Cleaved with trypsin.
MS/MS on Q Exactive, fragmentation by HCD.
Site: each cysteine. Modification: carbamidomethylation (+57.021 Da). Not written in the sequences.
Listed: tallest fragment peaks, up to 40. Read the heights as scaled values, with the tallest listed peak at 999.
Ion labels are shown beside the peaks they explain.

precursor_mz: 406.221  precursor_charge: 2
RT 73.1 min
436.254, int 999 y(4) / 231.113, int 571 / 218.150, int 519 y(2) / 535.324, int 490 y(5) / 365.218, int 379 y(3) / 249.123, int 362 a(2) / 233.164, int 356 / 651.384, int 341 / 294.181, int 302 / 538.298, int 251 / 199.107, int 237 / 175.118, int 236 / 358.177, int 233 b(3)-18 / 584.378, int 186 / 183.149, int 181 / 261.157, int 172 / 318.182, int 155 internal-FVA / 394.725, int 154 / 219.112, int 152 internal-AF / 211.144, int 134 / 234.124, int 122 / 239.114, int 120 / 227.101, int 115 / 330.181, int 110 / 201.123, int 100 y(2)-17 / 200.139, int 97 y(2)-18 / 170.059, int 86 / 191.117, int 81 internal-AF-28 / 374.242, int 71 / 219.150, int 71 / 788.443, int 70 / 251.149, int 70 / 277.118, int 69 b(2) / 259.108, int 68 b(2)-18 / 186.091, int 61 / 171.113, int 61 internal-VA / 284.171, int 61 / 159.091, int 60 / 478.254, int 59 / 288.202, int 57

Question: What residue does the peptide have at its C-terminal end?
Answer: K, lysine.

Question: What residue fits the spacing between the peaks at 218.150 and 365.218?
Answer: It works out to 147.068, which fits phenylalanine (F) (residue mass 147.068).

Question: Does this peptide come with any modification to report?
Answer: No, nothing to report.

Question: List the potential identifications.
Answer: EFVAFAK, 98%

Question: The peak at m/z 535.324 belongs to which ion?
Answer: The ion y(5) gives the peak at m/z 535.324; it corresponds to the last 5 residues (VAFAK), charge 1+.

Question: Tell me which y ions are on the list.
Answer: y2, y3, y4 and y5.